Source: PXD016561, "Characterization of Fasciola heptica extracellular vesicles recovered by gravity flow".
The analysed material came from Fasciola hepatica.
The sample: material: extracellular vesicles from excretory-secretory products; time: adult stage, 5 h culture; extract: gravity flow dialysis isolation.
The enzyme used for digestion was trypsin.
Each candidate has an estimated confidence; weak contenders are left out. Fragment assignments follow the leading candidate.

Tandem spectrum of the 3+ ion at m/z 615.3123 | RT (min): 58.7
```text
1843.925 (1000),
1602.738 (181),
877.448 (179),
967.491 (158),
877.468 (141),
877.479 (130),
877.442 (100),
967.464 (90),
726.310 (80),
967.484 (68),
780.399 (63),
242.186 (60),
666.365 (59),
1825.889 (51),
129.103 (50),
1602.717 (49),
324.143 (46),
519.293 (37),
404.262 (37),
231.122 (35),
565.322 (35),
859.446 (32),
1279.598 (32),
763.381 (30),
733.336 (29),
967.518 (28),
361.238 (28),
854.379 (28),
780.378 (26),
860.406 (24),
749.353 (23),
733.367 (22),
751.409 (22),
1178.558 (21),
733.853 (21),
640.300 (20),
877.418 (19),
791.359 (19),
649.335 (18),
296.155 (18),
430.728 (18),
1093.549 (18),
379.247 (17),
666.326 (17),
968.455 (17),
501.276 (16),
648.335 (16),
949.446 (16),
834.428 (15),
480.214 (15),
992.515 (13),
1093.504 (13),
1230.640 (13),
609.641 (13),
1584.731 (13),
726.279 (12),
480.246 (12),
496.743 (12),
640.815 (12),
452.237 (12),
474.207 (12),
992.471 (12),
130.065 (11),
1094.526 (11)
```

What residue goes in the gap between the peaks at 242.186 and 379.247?
The residue mass of histidine (H) is 137.059, which matches the gap of 137.061.

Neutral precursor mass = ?
With 1.00728 as the proton mass, (m/z − 1.00728) × 3 = 1842.915 Da.

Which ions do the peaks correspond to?
404.26 y3; 519.29 y4; 666.37 y5; 780.40 y6; 877.45 y7; 992.47 y8; 496.74 y8^2; 1279.60 y10; 640.30 y10^2; 733.34 y11^2; 1602.74 y12; 242.19 b2; 379.25 b3; 565.32 b4; 751.41 b5; 967.48 b7; 1178.56 b9; 129.10 y1-H2O; 501.28 y4-H2O; 648.34 y5-H2O; 649.34 y5-NH3; 763.38 y6-NH3; 859.45 y7-H2O; 1584.73 y12-H2O; 361.24 b3-H2O; 834.43 b6-H2O; 609.64 p-NH3^3; 1843.93 p; 452.24 int(KHW)

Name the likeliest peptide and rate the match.
IKHWWTDPNFDRTK - 99%